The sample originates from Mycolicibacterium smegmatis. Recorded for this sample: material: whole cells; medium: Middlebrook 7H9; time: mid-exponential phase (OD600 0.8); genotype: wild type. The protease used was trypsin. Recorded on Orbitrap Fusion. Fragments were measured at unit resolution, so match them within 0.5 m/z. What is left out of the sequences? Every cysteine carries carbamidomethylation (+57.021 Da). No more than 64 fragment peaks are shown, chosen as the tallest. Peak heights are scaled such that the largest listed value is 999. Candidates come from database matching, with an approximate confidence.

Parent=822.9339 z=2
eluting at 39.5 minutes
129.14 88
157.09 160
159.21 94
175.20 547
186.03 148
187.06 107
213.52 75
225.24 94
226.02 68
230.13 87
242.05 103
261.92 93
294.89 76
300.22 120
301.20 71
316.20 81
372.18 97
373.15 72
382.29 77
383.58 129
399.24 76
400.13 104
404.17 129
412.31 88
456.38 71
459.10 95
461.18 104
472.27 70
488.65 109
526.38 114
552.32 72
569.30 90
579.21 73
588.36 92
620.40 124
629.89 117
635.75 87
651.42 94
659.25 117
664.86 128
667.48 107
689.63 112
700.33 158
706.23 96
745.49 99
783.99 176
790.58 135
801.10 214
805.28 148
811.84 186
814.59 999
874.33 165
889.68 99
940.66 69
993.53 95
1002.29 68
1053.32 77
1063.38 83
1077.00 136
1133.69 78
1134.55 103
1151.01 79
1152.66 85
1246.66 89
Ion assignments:
  175.20 y1 +R
  1133.69 y10
  1246.66 y11 +I
  399.24 b3 +RLE
  569.30 b5 +IG
  706.23 b6 +H
  993.53 b8 +TW
  157.09 y1-H2O
  300.22 y3-NH3
  472.27 y5-NH3
  382.29 b3-NH3
  552.32 b5-NH3
  129.14 a1
  242.05 a2
  159.21 imm(W)
Assignment: RLEIGHTWYTAAAR (99%)
Modifications: none
Elemental formula: C74H113N23O20
Error: +0.0 ppm
Explained intensity: 23%
Backbone bonds with an ion: 6 of 13
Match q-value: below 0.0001
Observed mass: 1643.853 Da